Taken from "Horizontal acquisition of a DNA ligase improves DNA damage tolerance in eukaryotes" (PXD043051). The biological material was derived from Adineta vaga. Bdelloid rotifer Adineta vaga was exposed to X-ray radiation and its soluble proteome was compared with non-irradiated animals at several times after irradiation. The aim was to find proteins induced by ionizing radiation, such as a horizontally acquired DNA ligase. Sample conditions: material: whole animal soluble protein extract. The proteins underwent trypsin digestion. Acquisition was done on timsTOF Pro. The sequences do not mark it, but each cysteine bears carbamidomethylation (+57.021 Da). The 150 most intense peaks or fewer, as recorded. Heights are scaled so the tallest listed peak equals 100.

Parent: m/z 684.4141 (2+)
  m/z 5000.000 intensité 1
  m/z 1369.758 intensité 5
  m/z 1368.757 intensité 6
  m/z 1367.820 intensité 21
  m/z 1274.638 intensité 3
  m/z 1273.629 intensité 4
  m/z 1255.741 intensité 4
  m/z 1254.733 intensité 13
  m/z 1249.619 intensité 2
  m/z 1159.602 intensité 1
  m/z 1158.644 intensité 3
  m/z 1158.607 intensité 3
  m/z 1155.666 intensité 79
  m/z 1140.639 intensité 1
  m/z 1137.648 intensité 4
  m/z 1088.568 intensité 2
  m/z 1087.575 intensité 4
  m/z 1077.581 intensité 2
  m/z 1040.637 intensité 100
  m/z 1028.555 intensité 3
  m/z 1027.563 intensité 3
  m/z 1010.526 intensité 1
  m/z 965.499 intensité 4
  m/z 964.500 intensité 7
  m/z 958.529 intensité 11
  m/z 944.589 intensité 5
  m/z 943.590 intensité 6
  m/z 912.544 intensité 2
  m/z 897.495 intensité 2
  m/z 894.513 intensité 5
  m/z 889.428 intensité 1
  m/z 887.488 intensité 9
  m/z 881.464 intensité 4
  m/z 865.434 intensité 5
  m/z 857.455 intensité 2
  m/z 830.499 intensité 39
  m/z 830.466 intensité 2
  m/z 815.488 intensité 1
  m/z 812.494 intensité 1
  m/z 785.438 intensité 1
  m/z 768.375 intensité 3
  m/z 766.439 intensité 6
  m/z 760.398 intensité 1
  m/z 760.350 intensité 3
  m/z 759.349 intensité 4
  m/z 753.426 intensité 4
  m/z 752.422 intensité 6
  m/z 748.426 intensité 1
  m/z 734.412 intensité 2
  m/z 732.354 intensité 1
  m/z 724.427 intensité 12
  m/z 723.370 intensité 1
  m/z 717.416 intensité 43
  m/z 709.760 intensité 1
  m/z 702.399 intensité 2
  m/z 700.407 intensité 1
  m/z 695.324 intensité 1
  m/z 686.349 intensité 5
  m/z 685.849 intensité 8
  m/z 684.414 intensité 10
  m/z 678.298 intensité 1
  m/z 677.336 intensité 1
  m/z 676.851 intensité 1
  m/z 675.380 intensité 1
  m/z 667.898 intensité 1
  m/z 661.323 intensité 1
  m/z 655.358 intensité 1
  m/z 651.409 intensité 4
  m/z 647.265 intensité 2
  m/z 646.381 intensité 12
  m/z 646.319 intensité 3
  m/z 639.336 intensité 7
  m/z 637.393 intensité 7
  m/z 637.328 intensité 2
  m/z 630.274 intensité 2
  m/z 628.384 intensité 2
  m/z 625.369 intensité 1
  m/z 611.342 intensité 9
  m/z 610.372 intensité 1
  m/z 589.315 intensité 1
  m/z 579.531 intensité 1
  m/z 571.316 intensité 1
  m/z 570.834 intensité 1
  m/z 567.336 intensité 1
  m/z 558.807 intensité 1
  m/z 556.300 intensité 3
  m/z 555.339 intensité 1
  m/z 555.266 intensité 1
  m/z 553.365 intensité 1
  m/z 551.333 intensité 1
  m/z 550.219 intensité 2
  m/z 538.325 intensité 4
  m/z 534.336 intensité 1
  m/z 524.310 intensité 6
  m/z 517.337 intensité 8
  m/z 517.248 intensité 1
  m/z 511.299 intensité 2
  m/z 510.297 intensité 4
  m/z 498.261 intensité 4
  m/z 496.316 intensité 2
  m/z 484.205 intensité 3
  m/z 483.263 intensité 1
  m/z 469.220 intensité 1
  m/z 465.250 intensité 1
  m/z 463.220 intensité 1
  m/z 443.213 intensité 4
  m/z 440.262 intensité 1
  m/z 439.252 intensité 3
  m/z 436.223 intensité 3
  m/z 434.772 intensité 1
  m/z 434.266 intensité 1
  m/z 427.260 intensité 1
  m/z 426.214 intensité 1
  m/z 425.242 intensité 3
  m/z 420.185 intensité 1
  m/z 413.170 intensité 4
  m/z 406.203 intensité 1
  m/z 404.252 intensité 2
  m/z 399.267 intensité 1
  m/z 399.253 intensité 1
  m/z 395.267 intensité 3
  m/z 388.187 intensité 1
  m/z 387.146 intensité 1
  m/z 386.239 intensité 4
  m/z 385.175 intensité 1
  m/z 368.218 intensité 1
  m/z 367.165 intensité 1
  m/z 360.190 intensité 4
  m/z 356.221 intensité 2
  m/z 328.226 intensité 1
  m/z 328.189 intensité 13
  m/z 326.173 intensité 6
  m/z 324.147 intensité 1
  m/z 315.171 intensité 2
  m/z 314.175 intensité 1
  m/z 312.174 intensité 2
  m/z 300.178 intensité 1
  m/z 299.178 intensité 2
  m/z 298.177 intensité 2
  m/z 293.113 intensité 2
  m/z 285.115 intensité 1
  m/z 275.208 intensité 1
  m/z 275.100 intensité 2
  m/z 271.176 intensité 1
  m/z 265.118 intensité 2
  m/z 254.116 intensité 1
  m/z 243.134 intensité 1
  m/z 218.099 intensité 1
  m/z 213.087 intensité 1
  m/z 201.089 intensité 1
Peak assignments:
y2 +KK	275.208
y3 +E	404.252
y4 +I	517.337
y8	943.590
y9 +P	1040.637
y10 +D	1155.666
y11 +V	1254.733
b3 +IVD	328.189
b4 +P	425.242
b5 +V	524.310
b6 +L	637.393
y3-H2O	386.239
y10-H2O	1137.648
a5	496.316
parent²⁺	684.414
parent	1367.820
int. DP	213.087
int. IE	243.134
int. VLVD	427.260
y8 isotope	944.589
y11 isotope	1255.741
Leading candidate: IVDPVLVDIEKK, probability 0.85; else IVDPVLDVIEKK, probability 0.10
Share of listed intensity explained: 42% | Protein: glucose-6-phosphate dehydrogenase (NADP(+)) (XAT740_LOCUS9008, A0A814B1K5) | Protein positions: 154-165 | Neutral mass: 1366.814 Da | Residues whose order the peaks leave open: V7-D8
Probably mixed in: EYIVGLQMSMAK [z=2] - b2 293.113, y4 436.223, y6 695.324, y8 865.434, y9 964.500, y10 1077.581